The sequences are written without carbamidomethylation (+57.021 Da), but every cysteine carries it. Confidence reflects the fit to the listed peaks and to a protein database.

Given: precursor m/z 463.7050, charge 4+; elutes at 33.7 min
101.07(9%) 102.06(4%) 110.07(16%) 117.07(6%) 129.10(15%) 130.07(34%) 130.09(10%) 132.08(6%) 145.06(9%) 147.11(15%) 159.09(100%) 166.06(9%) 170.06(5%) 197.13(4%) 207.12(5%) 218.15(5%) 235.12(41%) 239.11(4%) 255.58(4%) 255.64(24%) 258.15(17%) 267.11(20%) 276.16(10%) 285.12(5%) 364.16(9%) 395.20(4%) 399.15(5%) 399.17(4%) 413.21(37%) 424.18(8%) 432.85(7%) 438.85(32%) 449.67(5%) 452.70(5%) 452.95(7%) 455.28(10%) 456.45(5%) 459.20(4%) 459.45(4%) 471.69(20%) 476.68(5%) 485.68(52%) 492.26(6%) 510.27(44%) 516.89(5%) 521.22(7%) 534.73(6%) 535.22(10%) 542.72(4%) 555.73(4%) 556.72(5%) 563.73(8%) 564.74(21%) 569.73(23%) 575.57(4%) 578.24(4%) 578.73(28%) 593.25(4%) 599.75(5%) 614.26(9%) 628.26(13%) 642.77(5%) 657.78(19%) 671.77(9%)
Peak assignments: 101.07 = immonium Q, 102.06 = immonium E, 110.07 = immonium H, 117.07 = a2, 129.10 = y1-H2O, 130.09 = y1-NH3, 145.06 = b2, 147.11 = y1, 159.09 = immonium W, 255.64 = y4^2+, 258.15 = y2-H2O, 276.16 = y2, 364.16 = internal PHE, 395.20 = y3-H2O, 413.21 = y3, 459.20 = parent-H2O^4+, 459.45 = parent-NH3^4+, 492.26 = y4-H2O, 510.27 = y4
Leading candidate: SGAQATWTEVSWPHEK with a calcium ion in place of two protons (+37.947 Da) (unlocalised) [low, 40%]
Neutral mass: 1850.791 Da

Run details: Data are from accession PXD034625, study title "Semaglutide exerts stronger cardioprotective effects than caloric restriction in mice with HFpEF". Sampled organism(s): Mus musculus. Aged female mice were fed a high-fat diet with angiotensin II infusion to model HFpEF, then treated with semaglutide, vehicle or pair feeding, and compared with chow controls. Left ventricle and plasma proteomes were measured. Conditions of this sample: material: blood plasma. The digesting enzyme was trypsin. The technique used to fragment the peptides was HCD.